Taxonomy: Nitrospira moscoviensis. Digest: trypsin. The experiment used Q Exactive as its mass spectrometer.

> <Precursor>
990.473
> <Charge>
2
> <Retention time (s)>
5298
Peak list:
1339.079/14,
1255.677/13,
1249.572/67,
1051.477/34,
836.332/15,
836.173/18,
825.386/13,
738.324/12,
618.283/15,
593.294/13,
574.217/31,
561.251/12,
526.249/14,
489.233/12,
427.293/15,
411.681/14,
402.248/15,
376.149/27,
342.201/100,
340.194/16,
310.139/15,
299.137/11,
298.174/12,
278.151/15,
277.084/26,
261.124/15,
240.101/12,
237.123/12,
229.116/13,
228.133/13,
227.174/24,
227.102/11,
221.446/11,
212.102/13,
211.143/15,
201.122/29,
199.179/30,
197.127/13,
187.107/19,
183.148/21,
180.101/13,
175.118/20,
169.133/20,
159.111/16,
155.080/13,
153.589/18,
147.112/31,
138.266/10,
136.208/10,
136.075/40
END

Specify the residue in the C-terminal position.
Lysine, i.e. K.

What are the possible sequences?
LLDIM(ox)EPTPETMDSLMK - almost certain

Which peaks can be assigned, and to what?
y1 (147.112) | a2 (199.179) | b2 (227.174) | y2-NH3 (261.124) | y2 (278.151) | b3 (342.201) | int(DIM(ox)) (376.149) | int(LDIM(ox)) (489.233) | y9(2+) (526.249) | int(PETMD) (574.217) | y5 (593.294) | y7 (825.386) | y9 (1051.477) | y11 (1249.572)

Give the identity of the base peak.
The peak at m/z 342.201 belongs to b3, i.e. the first 3 residues (LLD), charge 1+.